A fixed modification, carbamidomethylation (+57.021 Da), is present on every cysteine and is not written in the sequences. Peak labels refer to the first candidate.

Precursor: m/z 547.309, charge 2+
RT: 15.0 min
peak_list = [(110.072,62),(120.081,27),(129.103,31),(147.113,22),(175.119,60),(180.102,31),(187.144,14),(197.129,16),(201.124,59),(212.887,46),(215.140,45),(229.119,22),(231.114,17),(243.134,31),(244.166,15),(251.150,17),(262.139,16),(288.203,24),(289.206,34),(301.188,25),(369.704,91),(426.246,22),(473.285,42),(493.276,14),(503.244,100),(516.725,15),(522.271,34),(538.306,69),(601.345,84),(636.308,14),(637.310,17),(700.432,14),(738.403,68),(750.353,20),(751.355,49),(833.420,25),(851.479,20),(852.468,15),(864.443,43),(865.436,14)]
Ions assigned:
175.119,y1 +R
473.285,y4 +AIN
601.345,y5 +Q
738.403,y6 +H
369.704,y6++
851.479,y7 +L
426.246,y7++
243.134,b2 +EL
493.276,b4 +LH
215.140,a2
538.306,prec-H2O++
251.150,internal-LH
110.072,Imm-H
ID: ELLHQAINR
Probability correct: 99%
Chemical formula: C47H80N16O14
Bond coverage: 5 of 8
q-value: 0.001
Protein: Tumor necrosis factor alpha-induced protein 8-like protein 1 (tnfaip8l1, Q7SZE8)
Position in protein: 125-133
Order not fixed by the main ion series: E1-L2, A6-N8

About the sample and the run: The sample is from Danio rerio. Sample conditions: material: gastrointestinal tract. Peptides were generated by digestion with trypsin. MS2 spectra: HCD, acquired on Q Exactive HF.